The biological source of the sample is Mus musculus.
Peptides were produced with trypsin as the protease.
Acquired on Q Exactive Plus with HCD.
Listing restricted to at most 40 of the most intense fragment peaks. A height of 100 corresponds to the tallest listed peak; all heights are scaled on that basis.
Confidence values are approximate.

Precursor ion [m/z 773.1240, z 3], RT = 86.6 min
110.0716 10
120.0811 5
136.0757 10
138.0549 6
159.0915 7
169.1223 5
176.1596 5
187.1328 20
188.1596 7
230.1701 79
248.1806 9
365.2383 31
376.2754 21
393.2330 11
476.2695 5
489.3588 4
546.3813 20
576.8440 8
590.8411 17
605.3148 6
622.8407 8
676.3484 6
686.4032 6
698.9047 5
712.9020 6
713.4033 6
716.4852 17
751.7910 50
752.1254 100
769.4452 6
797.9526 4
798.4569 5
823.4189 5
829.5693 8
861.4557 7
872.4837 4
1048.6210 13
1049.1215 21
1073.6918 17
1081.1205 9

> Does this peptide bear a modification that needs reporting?
Yes, the peptide carries a TMT 6/10/11-plex tag on the N-terminus, oxidation on M2, a TMT 6/10/11-plex tag on K6 and a TMT 6/10/11-plex tag on K14.

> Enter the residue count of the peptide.
14 residues.

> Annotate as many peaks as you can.
| m/z | ion |
|---|---|
| 376.2754 | y1 +K[TMT6plex] |
| 489.3588 | y2 +L |
| 546.3813 | y3 +G |
| 716.4852 | y5 +GI |
| 829.5693 | y6 +L |
| 1073.6918 | y8 +PF |
| 393.2330 | b1 +[TMT6plex]-Y |
| 622.8407 | b6++ |
| 476.2695 | b2-CH4SO |
| 605.3148 | b3-CH4SO |
| 676.3484 | b4-CH4SO |
| 823.4189 | b5-CH4SO |
| 365.2383 | a1 |
| 751.7910 | p-CH4SO+++ |
| 120.0811 | imm. F |
| 136.0757 | imm. Y |
| 230.1701 | cleaved tag |
| 752.1254 | p-CH4SO+++ iso1 |

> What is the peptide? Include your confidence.
[TMT6plex]-YM[Oxidation]EAFK[TMT6plex]PFLGIGLK[TMT6plex] 99%

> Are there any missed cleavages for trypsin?
Missed cleavages: none.

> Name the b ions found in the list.
b1 and b6.

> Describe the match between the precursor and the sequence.
We calculate m/z 773.1248, so the error is -1.0 ppm.